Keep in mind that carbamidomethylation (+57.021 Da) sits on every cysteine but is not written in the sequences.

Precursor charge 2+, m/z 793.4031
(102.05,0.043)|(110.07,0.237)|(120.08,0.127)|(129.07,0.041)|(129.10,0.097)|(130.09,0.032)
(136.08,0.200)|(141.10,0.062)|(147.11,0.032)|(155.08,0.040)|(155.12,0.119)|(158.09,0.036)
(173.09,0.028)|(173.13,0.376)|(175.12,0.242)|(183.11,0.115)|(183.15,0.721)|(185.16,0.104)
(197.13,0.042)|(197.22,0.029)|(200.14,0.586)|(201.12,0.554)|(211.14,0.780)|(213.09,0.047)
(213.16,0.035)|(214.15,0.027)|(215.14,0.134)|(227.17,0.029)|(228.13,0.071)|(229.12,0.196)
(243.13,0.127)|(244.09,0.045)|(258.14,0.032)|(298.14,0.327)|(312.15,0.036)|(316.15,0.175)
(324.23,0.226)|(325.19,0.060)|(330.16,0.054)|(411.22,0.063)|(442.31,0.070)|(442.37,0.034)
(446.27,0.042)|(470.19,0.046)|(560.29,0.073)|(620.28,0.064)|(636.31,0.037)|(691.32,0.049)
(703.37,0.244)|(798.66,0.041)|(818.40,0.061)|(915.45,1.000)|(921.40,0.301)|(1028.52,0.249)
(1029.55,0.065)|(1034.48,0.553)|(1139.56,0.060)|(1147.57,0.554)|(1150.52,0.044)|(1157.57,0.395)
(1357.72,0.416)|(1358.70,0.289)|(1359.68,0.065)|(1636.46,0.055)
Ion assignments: 175.12 y1+ +R; 446.27 y4+ +LGT; 703.37 y6+ +QE; 818.40 y7+ +D; 915.45 y8+ +P; 1028.52 y9+ +L; 1157.57 y10+ +E; 1357.72 y12+ +SI; 229.12 b2+ +DL; 316.15 b3+ +S; 158.09 y1-NH3+; 1139.56 y10-H2O+; 298.14 b3-H2O+; 411.22 b4-H2O+; 201.12 a2+; 312.15 internal SIE-H2O; 330.16 internal SIE; 470.19 internal PDQE; 102.05 imm(E)
Plausible peptides:
1) DLSIELPDQELGTR: secure, 99%
Calculated mass: 1584.7995 Da
From protein: Tetratricopeptide repeat protein (HMPREF9195_00685, A0AA87NRW8)
Location: 1099-1112
Order taken from the database: D1-L2, Q9-E10, L11-T13

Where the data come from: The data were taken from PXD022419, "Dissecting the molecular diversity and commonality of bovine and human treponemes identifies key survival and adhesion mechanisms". Sample details: material: cell pellet. For digestion, trypsin was used. What were the spectra measured on? Q Exactive.